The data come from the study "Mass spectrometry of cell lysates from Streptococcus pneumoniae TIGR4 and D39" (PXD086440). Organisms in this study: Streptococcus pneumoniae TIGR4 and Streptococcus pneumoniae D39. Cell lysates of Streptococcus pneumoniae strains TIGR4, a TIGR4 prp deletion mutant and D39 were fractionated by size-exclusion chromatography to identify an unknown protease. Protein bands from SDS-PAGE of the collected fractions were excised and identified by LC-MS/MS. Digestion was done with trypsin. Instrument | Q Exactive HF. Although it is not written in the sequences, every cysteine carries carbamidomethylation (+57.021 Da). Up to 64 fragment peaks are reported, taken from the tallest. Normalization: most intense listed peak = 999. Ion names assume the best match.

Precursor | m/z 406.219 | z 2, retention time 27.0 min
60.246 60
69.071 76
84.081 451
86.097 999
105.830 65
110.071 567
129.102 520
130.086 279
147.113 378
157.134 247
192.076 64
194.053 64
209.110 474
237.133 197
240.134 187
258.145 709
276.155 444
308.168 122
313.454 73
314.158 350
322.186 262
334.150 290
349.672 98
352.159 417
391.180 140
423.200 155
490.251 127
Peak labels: 84.08 imm(K-NH3); 86.10 imm(L/I); 110.07 imm(H); 129.10 y1-H2O; 130.09 y1-NH3; 147.11 y1; 157.13 a2; 237.13 HV internal; 258.15 y2-H2O; 276.16 y2; 314.16 y5 2+; 322.19 b3; 352.16 HVD internal; 391.18 y3; 423.20 AHVD internal; 490.25 y4
Best hit: IAHVDEK (very high, 99%)
PTMs: none
Molecular formula: C35H58N10O12
Calculated mass: 810.4236 Da
Cleavages seen: 5 of 6
Organism: Streptococcus pneumoniae
Observed mass: 810.423 Da